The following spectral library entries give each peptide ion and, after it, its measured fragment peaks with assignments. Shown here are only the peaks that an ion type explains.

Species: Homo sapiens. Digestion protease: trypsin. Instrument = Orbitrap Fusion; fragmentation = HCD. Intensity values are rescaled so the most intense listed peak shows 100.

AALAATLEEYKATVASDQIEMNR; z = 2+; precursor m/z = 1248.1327
175.119	18	y1
243.134	5	int. LE
256.165	21	b3
289.162	4	y2
327.204	18	b4
370.246	5	a5
398.238	9	b5
420.201	12	y3
481.278	20	b6-H2O
499.288	17	b6
549.248	13	y4
594.363	18	b7-H2O
612.365	7	b7
662.324	7	y5
723.407	9	b8-H2O
741.420	12	b8
773.365	4	y6-NH3
790.387	47	y6
852.453	9	b9-H2O
870.457	21	b9
905.415	10	y7
942.446	6	y16^2+
992.449	27	y8
998.975	4	y17^2+
999.484	7	y17^2+ iso1
1015.503	5	b10-H2O
1033.522	12	b10
1046.455	4	y9-NH3
1049.492	11	y18^2+
1063.482	61	y9
1085.033	6	y19^2+
1085.540	10	y19^2+ iso1
1120.540	10	y20^2+
1161.595	6	b11
1162.557	30	y10
1177.083	7	y21^2+
1214.631	6	b12-H2O
1232.654	27	b12
1239.127	22	parent-H2O^2+
1239.616	50	parent-NH3^2+
1263.599	60	y11
1316.656	8	b13-NH3
1317.622	6	y12-NH3
1333.683	8	b13
1334.640	100	y12
1414.748	9	b14-H2O
1432.744	18	b14
1445.701	5	y13-NH3
1462.733	58	y13
1485.799	5	b15-H2O
1625.794	49	y14
1705.873	8	b17
1736.825	5	y15-H2O
1754.848	38	y15
1865.879	7	y16-H2O
1866.861	10	y16-NH3
1883.889	40	y16
1996.977	19	y17
2081.007	5	y18-NH3
2098.002	20	y18
2169.038	10	y19
Estimated probability: 99%